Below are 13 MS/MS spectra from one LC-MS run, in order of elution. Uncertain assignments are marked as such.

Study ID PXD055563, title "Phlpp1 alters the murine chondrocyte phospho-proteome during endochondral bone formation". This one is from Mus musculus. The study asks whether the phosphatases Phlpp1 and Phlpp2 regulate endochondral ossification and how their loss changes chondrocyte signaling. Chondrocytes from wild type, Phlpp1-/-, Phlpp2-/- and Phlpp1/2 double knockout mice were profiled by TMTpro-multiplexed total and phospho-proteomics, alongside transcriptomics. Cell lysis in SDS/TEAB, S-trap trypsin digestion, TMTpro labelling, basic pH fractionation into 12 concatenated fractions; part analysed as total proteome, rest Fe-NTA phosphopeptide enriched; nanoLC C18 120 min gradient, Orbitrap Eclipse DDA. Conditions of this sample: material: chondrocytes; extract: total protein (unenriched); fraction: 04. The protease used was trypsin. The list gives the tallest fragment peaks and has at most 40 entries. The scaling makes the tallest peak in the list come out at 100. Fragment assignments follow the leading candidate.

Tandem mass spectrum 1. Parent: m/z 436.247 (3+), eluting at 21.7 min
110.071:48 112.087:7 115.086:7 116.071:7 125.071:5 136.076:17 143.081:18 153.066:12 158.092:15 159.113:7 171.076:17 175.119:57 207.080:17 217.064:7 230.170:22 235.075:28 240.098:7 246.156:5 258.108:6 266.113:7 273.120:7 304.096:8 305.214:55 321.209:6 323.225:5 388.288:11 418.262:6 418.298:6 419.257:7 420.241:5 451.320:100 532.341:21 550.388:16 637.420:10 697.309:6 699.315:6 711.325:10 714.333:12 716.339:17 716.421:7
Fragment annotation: none made
Possible sequences: not identified

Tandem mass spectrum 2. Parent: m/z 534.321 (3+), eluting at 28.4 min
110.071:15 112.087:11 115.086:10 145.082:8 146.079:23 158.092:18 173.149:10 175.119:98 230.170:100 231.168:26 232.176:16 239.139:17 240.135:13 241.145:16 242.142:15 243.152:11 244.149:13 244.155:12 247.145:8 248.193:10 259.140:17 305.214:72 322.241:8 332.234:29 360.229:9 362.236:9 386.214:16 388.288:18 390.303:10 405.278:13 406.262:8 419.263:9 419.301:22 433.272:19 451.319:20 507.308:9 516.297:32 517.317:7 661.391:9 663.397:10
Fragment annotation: none made
Possible sequences: none found

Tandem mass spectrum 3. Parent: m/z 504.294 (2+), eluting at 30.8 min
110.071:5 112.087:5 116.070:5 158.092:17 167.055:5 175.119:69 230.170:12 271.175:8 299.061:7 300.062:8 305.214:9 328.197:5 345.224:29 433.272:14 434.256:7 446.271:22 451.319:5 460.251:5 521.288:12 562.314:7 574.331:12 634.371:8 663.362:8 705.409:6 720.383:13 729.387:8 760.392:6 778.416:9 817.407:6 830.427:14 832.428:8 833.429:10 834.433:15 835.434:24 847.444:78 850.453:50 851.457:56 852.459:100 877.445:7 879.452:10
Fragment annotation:
175.119 → y1+ +R
345.224 → y3+ +GL
446.271 → y4+ +T
574.331 → y6+ +GA
434.256 → b1+ +(tmtpro)-E
562.314 → b3+ +GA
663.362 → b4+ +T
720.383 → b5+ +G
158.092 → y1-NH3+
271.175 → y2-NH3+
328.197 → y3-NH3+
112.087 → immonium R-NH3
305.214 → whole tag
Possible sequences:
* (tmtpro)-EGATGLR (more likely than not)

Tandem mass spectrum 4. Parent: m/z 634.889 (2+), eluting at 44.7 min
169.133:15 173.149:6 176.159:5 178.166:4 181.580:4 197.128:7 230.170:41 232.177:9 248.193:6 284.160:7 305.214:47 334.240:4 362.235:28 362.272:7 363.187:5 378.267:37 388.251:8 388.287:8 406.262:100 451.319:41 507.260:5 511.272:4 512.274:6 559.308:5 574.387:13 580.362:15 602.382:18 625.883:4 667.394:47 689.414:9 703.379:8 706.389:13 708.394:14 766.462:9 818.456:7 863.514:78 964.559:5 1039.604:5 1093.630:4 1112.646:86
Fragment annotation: none made
Possible sequences: unknown

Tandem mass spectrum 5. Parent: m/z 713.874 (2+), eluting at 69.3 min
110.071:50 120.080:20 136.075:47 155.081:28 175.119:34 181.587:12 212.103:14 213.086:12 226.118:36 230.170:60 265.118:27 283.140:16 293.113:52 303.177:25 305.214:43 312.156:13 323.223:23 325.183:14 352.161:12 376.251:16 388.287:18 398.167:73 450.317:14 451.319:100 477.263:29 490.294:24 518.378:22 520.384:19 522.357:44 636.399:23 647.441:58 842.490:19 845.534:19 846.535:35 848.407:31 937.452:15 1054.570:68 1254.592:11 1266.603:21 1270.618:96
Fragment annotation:
175.119 → y1+ +R
303.177 → y2+ +Q
937.452 → y7+
376.251 → b1+ +(tmtpro)-A
490.294 → b2+ +N
120.080 → immonium F
305.214 → whole tag
Possible sequences:
* (tmtpro)-ANPNFFEQR (about even)

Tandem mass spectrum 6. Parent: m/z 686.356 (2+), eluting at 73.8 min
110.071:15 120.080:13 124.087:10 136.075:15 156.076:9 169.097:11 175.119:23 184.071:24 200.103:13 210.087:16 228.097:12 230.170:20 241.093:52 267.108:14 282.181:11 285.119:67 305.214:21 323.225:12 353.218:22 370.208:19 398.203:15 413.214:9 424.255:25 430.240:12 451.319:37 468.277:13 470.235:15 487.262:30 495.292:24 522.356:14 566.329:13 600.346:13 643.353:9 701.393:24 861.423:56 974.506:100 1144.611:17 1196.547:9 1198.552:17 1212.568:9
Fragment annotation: none made
Possible sequences: no peptide assigned

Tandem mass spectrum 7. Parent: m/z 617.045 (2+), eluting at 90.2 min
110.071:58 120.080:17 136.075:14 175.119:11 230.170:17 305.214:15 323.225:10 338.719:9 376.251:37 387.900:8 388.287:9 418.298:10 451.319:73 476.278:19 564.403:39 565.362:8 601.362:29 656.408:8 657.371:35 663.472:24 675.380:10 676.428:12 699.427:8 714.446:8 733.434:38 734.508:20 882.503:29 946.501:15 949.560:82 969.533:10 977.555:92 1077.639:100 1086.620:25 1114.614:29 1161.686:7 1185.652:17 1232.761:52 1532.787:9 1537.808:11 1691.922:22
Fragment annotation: none made
Possible sequences: unknown

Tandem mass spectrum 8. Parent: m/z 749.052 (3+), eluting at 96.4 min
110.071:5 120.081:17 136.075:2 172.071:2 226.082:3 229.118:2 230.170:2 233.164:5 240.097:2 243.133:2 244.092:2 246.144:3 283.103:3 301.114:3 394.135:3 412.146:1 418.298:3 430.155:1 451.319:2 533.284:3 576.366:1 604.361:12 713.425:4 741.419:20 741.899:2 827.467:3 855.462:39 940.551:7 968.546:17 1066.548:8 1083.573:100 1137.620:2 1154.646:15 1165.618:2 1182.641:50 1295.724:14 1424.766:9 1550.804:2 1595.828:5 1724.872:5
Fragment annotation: none made
Possible sequences: unidentified

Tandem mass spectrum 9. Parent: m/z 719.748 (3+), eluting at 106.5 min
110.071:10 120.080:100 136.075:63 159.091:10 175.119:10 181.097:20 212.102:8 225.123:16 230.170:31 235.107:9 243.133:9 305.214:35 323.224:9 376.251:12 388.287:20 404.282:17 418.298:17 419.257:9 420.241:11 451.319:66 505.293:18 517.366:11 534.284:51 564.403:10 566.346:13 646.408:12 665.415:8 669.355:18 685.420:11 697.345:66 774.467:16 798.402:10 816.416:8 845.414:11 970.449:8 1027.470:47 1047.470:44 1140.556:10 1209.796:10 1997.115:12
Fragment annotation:
451.319 → y1+ +K(tmtpro)
566.346 → y2+ +D
665.415 → y3+ +V
243.133 → b2+ +(ac)-SL
225.123 → b2-H2O+
136.075 → immonium Y
305.214 → whole tag
Possible sequences:
* (ac)-SLYPSLEDLK(tmtpro)VDK(tmtpro) (more likely than not)

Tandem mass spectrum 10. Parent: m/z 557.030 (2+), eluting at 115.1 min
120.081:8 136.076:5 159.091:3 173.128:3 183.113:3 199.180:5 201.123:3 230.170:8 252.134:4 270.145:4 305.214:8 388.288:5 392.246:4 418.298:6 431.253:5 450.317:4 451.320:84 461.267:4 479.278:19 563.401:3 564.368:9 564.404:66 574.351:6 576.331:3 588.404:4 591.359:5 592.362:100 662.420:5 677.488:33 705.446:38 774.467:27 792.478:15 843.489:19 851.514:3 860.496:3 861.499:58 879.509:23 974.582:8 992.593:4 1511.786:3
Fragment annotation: none made
Possible sequences: unidentified
Seems to contain ions of: (tmtpro)-SSIISSILLK(tmtpro)/3 at m/z 557.03, with y1+ 451.320, b2+ 479.278, y2+ 564.404, b3+ 592.362, y3+ 677.488, b4+ 705.446, b5+ 792.478, b6+ 879.509, b7+ 992.593

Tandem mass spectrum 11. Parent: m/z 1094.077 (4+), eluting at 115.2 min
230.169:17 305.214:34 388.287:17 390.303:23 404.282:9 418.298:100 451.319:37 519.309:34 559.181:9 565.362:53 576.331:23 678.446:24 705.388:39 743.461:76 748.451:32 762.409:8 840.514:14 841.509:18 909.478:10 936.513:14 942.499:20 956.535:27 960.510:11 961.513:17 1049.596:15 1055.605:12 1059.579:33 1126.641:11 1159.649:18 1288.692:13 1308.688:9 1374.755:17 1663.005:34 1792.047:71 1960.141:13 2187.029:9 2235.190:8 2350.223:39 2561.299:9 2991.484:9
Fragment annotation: none made
Possible sequences: no reliable match

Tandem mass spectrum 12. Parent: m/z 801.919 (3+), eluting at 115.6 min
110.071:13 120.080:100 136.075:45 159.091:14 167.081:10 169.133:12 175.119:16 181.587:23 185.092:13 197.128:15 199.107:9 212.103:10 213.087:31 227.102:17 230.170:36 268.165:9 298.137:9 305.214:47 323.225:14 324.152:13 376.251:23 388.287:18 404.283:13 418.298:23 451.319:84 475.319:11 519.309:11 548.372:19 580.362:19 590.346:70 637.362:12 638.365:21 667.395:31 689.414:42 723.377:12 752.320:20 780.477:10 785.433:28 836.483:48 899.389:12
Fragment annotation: none made
Possible sequences: no peptide assigned

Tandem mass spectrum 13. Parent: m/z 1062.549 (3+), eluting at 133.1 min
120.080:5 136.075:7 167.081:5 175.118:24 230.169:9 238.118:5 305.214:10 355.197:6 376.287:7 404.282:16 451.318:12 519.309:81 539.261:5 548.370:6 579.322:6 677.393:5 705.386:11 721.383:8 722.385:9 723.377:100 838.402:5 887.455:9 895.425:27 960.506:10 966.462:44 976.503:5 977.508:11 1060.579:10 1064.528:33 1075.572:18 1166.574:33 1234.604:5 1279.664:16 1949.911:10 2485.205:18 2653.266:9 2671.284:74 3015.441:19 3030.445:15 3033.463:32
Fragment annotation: none made
Possible sequences: unidentified